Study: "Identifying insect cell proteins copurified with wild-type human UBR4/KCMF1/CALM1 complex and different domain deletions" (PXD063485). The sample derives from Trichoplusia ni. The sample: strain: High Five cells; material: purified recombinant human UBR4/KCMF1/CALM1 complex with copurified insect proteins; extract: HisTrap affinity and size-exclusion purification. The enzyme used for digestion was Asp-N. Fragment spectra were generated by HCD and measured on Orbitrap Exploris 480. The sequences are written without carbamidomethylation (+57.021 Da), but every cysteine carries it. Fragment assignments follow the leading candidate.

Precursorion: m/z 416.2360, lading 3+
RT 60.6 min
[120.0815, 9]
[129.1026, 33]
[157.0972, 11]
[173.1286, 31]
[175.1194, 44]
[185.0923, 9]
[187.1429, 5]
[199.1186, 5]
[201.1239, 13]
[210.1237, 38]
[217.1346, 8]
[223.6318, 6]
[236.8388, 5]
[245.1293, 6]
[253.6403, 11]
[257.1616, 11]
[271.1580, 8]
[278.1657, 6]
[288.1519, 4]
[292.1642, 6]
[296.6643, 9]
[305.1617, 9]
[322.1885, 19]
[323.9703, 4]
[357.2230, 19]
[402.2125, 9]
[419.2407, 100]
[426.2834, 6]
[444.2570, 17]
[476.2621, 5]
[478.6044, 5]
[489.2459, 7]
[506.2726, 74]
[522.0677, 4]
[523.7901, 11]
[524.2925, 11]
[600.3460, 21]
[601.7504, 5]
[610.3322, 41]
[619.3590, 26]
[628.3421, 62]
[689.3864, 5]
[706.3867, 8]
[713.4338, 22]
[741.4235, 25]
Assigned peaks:
m/z 419.2407: y(3)
m/z 506.2726: y(4)
m/z 628.3421: b(6)
m/z 175.1194: y(1)
m/z 610.3322: b(6)-H2O
m/z 210.1237: y(3)²⁺
m/z 173.1286: a(2)
m/z 619.3590: y(5)
m/z 741.4235: b(7)
m/z 713.4338: a(7)
m/z 600.3460: a(6)
m/z 357.2230: b(3)
m/z 322.1885: y(2)
m/z 444.2570: b(4)
m/z 201.1239: b(2)
m/z 524.2925: y(9)²⁺ isotope
m/z 157.0972: int SP-CO
m/z 253.6403: y(4)²⁺
m/z 523.7901: y(9)²⁺
m/z 305.1617: y(2)-NH3
m/z 120.0815: imm. F
m/z 402.2125: y(3)-NH3
m/z 185.0923: int SP
m/z 706.3867: y(6)
m/z 271.1580: b(5)²⁺
m/z 489.2459: y(4)-NH3
m/z 245.1293: y(4)-NH3²⁺
Candidate peptides:
#1 SLRSPSLSPFR, 0.99
Monoisotopic mass: 1245.6830 Da | Error: +2.6 ppm | Explained intensity: 83% | Backbone bonds with an ion: 9 of 10 | Source protein: AT-rich interactive domain-containing protein 4A isoform X2 (LOC113504862, A0A7E5WQX1) | Neutral mass: 1245.686 Da